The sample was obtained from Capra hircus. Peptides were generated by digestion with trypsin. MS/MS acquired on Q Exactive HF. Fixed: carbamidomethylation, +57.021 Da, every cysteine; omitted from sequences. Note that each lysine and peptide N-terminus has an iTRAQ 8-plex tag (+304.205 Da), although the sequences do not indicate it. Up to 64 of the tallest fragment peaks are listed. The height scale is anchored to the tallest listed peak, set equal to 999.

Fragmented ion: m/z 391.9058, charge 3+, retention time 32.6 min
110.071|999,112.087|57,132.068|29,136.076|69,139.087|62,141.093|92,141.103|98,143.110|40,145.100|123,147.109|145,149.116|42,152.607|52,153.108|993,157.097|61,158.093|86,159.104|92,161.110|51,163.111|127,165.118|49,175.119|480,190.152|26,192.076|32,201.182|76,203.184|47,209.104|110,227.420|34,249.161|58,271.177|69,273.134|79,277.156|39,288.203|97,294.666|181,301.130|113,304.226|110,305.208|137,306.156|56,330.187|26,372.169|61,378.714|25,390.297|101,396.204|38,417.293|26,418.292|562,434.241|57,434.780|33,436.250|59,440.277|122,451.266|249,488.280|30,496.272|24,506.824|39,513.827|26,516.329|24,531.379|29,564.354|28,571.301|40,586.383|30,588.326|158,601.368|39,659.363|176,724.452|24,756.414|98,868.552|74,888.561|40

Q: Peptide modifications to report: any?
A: Nope.

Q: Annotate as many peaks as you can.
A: {"y1": 175.119, "y2": 288.203, "y3": 451.266, "y4": 588.326, "y4^2": 294.666, "y5": 659.363, "y5^2": 330.187, "y6": 756.414, "y6^2": 378.714, "b1": 418.292, "b3": 586.383, "y1-NH3": 158.093, "y2-NH3": 271.177, "y3-NH3": 434.241, "y4-NH3": 571.301, "a1": 390.297, "AH internal": 209.104, "YL-CO internal": 249.161, "HY-CO internal": 273.134, "YL internal": 277.156, "HY internal": 301.130, "PAH internal": 306.156, "AHY internal": 372.169, "immonium H": 110.071, "immonium R-NH3": 112.087, "immonium Y": 136.076}

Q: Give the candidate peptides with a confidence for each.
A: LPAHYLR
How sure: 0.99

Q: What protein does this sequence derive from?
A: Large ribosomal subunit protein bL28m (MRPL28, A0A8C2R8R9), residues 43 to 49.

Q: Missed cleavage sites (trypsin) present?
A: No.